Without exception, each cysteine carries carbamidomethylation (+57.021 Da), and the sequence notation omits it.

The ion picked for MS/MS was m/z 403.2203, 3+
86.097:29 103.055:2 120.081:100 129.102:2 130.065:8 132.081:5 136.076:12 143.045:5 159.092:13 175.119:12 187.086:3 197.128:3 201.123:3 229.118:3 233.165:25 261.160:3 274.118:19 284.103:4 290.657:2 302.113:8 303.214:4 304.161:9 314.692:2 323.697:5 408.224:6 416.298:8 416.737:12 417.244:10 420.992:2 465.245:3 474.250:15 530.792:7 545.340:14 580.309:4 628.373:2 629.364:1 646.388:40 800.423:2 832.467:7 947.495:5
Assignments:
immonium L/I	86.097
immonium F	120.081
immonium W	159.092
y1	175.119
internal-LD-CO	201.123
internal-LD	229.118
a2	233.165
b2	261.160
internal-DW-CO	274.118
internal-DW	302.113
y2	303.214
y5-H2O++	314.692
y5++	323.697
y6-NH3++	408.224
y3	416.298
y6++	416.737
y7-H2O++	465.245
y7++	474.250
y8++	530.792
y4	545.340
y5-H2O	628.373
y5-NH3	629.364
y5	646.388
y6	832.467
y7	947.495
Proposed peptide: FLDWTELKR, probability 99%
Monoisotopic mass: 1206.6397 Da
Mass error: -0.5 ppm
Intensity explained: 82%
Bonds covered: 8 of 8
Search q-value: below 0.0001
From protein: Supervillin (SVIL, O95425)
Location: 1679-1687
Species: Homo sapiens
Measured neutral mass: 1206.639 Da

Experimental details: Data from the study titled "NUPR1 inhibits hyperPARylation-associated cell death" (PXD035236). The sample is from Homo sapiens. Sample conditions: strain: MiaPaCa-2; material: cell lysate immunoprecipitate; genotype: Flag-NUPR1 overexpression; treatment: glucose starvation; time: 24 h; extract: anti-Flag immunoprecipitation. The sample was digested using trypsin. Fragment spectra were generated by HCD and measured on Q Exactive Plus.